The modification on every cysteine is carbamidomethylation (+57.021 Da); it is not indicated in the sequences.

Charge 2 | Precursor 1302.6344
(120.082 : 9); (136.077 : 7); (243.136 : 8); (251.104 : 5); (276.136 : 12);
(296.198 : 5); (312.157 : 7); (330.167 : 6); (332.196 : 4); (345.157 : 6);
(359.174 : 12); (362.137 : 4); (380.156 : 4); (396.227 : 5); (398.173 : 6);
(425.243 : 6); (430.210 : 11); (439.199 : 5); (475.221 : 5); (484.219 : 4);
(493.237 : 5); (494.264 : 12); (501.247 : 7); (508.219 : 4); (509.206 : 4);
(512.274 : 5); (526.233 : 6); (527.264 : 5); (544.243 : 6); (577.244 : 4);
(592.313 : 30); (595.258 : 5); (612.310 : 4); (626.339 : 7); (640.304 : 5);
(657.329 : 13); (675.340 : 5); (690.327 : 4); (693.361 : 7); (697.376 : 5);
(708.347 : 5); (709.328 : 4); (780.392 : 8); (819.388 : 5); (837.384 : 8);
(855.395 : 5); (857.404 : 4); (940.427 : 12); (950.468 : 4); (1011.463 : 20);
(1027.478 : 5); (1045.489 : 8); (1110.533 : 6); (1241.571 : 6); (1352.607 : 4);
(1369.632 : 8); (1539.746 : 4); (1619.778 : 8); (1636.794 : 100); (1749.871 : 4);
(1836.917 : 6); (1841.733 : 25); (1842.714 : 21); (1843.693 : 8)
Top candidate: LESYFQSIPGIQMVACSTPYNAK
ID confidence: near certain, 99%
Chemical formula: C116H178N28O36S2
Calculated monoisotopic mass: 2603.2400 Da
Precursor mass error: +5.5 ppm
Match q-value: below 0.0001
Observed mass: 2603.254 Da
Residues whose order the peaks leave open: L1-E2, G10-I11, P19-Y20, N21-K23
Interpreted peaks: 1636.79 y15 | 592.31 y5 | 1011.46 y9 | 276.14 int FQ | 940.43 y8 | 120.08 imm(F) | 1369.63 y12 | 780.39 y7 | 1619.78 y15-NH3 | 837.38 b7-H2O | 243.14 b2 | 693.36 y6 | 626.34 int PGIQMV | 312.16 b3-H2O | 136.08 imm(Y) | 1241.57 y11 | 1110.53 y10 | 1836.92 y17 | 330.17 b3 | 526.23 int SYFQ | 398.17 int SYF | 439.20 int YFQ | 396.23 int PGIQ | 640.30 b5 | 251.10 int SY | 493.24 b4 | 855.40 b7 | 475.22 b4-H2O | 612.31 a5 | 1352.61 y12-NH3 | 1749.87 y16 | 1539.75 y14 | 950.47 b8-H2O | 332.20 y3

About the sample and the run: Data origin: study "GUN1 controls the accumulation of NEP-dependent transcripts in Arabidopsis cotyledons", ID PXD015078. The sample originates from Arabidopsis thaliana. Experimental condition: strain: Col-0; genotype: wild type; material: seedlings (cotyledons); treatment: lincomycin; time: 6 days after sowing; extract: soluble protein fraction. Cleavage enzyme: trypsin. MS/MS acquired on Q Exactive.